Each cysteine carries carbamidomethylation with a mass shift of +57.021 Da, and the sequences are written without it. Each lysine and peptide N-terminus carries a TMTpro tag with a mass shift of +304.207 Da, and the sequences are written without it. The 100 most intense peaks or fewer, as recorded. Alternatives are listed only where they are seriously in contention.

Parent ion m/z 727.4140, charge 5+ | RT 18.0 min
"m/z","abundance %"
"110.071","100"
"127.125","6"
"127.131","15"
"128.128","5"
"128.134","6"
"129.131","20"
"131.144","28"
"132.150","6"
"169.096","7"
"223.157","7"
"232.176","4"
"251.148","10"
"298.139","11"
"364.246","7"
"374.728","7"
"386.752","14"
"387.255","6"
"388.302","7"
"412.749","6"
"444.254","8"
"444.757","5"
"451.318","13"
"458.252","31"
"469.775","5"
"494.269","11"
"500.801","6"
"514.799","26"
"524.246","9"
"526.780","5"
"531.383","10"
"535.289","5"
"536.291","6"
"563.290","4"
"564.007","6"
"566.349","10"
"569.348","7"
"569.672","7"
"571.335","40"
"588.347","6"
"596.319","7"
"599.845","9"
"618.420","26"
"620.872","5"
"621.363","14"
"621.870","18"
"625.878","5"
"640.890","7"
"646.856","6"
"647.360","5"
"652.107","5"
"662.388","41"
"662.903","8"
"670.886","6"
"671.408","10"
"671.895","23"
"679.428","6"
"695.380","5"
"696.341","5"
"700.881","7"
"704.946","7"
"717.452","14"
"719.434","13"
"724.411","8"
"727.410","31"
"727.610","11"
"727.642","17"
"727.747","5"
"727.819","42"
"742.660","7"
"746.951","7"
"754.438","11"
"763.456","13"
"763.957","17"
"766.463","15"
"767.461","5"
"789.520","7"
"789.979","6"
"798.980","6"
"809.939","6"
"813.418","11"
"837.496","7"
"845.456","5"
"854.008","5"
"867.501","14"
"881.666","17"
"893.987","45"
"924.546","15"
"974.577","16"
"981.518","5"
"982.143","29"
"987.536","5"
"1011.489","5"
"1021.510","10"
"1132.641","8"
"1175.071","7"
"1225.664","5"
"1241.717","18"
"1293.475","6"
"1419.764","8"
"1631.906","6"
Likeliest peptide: LLSHCLLVTLAAHLPAEFTPAVHASLDK 0.99
Modifications: only the fixed ones
Calculated mass: 3632.0409 Da
Intensity explained: 61%
Protein match: Hemoglobin subunit alpha (HBA1, P69905)
Residues: 101-128
Protein's organism: Homo sapiens
Neutral mass: 3632.034 Da
Order not fixed by the main ion series: L1-L2, H4-C5, L10-A11, E17-F18, P20-V22
Fragment ions: 110.071 = imm(H) | 127.125 = reporter ion | 127.131 = reporter ion | 128.128 = reporter ion | 128.134 = reporter ion | 129.131 = reporter ion | 131.144 = reporter ion | 132.150 = reporter ion | 169.096 = int. PA | 223.157 = int. HL-CO | 251.148 = int. HL | 298.139 = int. PAE | 374.728 = y4-H2O++ | 451.318 = y1 | 458.252 = b5++ | 514.799 = b6++ | 531.383 = b2 | 563.290 = int. PAVHAS | 566.349 = y2 | 571.335 = b7++ | 596.319 = y14+++ | 618.420 = b3 | 620.872 = b8++ | 621.363 = y9++ | 621.870 = y9++ isotope | 662.388 = b9-H2O++ | 671.408 = b9++ | 671.895 = y10++ | 679.428 = y3 | 727.410 = p^5 | 727.610 = p^5 isotope | 754.438 = b11-H2O++ | 763.456 = b11++ | 763.957 = b11++ isotope | 766.463 = y4 | 767.461 = y4 isotope | 789.979 = b12-H2O++ | 798.980 = b12++ | 809.939 = y12++ | 837.496 = y5 | 845.456 = y13++ | 867.501 = b13++ | 893.987 = y14++ | 974.577 = y6 | 1241.717 = y9

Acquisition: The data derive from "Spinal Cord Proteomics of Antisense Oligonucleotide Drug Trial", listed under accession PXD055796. Species sampled: Homo sapiens. Conditions of this sample: run type: fraction series; material: spinal cord tissue; extract: high-pH reversed-phase peptide fraction; fraction: 54. Digestion enzyme: trypsin. The peptide ions were fragmented by HCD; the mass spectrometer was Orbitrap Astral.